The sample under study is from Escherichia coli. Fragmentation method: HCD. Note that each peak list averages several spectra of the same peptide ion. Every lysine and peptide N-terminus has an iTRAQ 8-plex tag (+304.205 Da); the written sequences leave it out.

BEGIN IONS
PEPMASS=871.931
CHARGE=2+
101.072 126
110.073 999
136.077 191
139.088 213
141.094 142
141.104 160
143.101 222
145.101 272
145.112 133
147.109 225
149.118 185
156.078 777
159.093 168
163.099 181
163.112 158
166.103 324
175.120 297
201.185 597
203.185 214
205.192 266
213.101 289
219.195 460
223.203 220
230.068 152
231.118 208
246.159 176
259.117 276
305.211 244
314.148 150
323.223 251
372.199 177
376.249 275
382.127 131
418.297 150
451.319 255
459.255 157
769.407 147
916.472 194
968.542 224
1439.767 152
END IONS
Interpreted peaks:
  110.073 Imm-H
  136.077 Imm-Y
  156.078 y1
  213.101 y2
  305.211 intact tag
  314.148 y3
  376.249 b1
  769.407 b4
  916.472 b5
Top candidate: AETYFVALDDTGH
Conf.: 0.99
Also possible: none close
PTMs: only the fixed ones | Elemental formula: C71[13C]7H115N18[15N]O26 | Matched intensity: 32% | Bonds covered: 6 of 12 | Species: Escherichia coli | Stretches of unproven order: E2-Y4, V6-D10